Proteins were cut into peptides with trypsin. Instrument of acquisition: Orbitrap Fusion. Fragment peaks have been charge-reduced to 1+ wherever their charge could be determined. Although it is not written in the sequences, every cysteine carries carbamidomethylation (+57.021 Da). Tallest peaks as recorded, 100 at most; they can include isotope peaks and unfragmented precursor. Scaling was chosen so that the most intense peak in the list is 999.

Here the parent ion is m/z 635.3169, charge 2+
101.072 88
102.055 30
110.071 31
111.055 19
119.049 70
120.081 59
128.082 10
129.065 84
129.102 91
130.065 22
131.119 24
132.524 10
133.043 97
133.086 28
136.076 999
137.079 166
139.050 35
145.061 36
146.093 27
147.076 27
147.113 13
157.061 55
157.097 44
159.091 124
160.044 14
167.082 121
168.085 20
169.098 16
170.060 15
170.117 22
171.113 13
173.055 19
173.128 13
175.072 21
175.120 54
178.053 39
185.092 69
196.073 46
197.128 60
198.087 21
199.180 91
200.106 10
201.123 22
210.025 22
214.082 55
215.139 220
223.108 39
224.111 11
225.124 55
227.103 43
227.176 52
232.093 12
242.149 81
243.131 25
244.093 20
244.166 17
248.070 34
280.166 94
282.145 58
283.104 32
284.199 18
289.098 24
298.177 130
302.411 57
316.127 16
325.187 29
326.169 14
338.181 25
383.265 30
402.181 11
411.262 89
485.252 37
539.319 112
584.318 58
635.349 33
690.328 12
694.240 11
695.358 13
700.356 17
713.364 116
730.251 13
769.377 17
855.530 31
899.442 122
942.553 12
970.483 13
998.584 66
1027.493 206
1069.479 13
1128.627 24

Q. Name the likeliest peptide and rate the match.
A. EIGAWEVFYR
P(correct): 0.99

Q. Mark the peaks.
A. 101.072 GA-28 internal, 102.055 a1, 120.081 imm F, 129.065 GA internal, 136.076 imm Y, 137.079 imm Y isotope, 159.091 imm W, 171.113 IG internal, 175.120 y1, 215.139 a2, 225.124 b2-18, 242.149 IGA internal, 243.131 b2, 282.145 b3-18, 316.127 WE internal, 338.181 y2, 485.252 y3, 584.318 y4, 695.358 y5-18, 713.364 y5, 899.442 y6, 970.483 y7, 1027.493 y8

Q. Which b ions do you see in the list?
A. b2.

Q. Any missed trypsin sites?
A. None present.